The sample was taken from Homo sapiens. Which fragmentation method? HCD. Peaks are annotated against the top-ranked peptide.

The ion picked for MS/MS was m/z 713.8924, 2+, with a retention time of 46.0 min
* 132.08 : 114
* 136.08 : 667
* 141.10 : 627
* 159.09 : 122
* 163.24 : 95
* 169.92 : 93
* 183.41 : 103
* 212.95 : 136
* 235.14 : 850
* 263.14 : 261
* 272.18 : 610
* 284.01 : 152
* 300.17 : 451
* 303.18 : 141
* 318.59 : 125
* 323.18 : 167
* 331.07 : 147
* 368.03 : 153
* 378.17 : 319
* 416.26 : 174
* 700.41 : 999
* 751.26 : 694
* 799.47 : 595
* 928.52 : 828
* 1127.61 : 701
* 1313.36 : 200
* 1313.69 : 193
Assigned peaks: y3 = 303.18, y4 = 416.26, y7 = 700.41, y8 = 799.47, y9 = 928.52, y11 = 1127.61, y12 = 1313.69, b2 = 300.17, a2 = 272.18, Imm-W = 159.09
Ranking:
1. LWAQEVGQVLAGR, probability 0.99
Precursor error: -1.8 ppm
Bond coverage: 7 of 12
Protein match: Seipin (BSCL2, Q96G97)
Protein's organism: Homo sapiens
Measured neutral mass: 1425.770 Da